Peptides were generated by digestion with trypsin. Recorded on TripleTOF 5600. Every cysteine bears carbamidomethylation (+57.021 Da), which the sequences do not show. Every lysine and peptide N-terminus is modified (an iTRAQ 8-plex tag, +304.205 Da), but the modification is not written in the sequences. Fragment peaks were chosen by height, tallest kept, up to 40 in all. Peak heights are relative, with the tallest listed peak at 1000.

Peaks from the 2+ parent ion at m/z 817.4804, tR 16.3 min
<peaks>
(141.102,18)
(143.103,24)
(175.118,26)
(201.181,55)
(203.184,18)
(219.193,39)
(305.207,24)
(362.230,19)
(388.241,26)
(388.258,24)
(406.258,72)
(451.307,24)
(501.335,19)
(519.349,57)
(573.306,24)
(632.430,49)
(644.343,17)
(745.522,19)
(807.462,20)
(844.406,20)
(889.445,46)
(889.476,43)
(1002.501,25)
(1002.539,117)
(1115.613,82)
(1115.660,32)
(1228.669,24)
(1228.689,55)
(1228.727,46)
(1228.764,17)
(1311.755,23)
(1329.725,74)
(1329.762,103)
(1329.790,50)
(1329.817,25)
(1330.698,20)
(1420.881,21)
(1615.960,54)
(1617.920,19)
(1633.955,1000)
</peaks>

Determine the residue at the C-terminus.
Arginine, written R.

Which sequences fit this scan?
TIILASSAGQVNR
Confidence in the match: 99%

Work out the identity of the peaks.
precursor 1633.96, y10 1002.54, y11 1115.61, b1 406.26, b2 519.35, y12 1228.69, b3 632.43, b10-H2O 1228.73, y9 889.45, y1 175.12, y5 573.31, b2-H2O 501.34, b4 745.52, y6 644.34

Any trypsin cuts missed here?
There are none.